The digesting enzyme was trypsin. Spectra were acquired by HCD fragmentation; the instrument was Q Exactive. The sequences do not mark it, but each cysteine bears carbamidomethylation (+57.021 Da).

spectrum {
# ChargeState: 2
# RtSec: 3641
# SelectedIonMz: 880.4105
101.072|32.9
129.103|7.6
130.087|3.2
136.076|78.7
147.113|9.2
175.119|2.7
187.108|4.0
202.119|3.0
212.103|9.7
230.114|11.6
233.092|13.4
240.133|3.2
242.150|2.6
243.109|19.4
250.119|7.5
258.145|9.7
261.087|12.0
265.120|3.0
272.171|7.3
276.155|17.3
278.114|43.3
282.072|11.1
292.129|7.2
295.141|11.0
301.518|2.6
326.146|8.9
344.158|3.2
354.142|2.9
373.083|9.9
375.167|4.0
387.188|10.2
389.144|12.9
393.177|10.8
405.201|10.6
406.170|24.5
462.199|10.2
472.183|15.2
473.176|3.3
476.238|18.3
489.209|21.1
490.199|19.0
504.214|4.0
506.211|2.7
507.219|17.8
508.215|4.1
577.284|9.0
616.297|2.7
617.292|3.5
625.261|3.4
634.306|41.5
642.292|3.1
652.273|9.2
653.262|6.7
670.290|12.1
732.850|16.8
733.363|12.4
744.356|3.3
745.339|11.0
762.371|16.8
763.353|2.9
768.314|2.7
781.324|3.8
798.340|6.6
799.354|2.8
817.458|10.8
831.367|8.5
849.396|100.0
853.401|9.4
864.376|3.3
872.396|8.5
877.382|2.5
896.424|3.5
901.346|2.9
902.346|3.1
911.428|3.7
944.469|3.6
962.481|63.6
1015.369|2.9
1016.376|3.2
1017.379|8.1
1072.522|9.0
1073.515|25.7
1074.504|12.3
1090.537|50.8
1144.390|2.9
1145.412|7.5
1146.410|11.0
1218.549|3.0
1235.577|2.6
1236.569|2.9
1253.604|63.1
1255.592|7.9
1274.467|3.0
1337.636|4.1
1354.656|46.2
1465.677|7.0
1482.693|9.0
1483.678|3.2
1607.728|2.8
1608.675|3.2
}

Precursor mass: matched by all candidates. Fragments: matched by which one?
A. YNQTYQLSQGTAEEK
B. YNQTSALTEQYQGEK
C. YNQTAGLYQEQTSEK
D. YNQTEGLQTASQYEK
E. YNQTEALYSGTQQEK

YNQTYQLSQGTAEEK, choice A.

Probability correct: 0.99
Fragment annotation:
147.11 → y1
276.16 → y2
405.20 → y3
476.24 → y4
577.28 → y5
634.31 → y6
762.37 → y7
849.40 → y8
962.48 → y9
1090.54 → y10
1253.60 → y11
1354.66 → y12
1482.69 → y13
278.11 → b2
406.17 → b3
507.22 → b4
670.29 → b5
798.34 → b6
911.43 → b7
129.10 → y1-H2O
130.09 → y1-NH3
258.15 → y2-H2O
387.19 → y3-H2O
616.30 → y6-H2O
744.36 → y7-H2O
745.34 → y7-NH3
944.47 → y9-H2O
1072.52 → y10-H2O
1073.52 → y10-NH3
1235.58 → y11-H2O
1236.57 → y11-NH3
1465.68 → y13-NH3
732.85 → y13-H2O^2
261.09 → b2-NH3
389.14 → b3-NH3
489.21 → b4-H2O
490.20 → b4-NH3
652.27 → b5-H2O
653.26 → b5-NH3
781.32 → b6-NH3
1337.64 → b12-H2O
250.12 → a2
642.29 → a5
202.12 → int QT-CO
212.10 → int QT-H2O
230.11 → int QT
242.15 → int QL
243.11 → int NQ
265.12 → int TY
292.13 → int YQ
326.15 → int NQT-H2O
344.16 → int NQT
375.17 → int QTY-H2O
393.18 → int QTY
101.07 → immonium Q
136.08 → immonium Y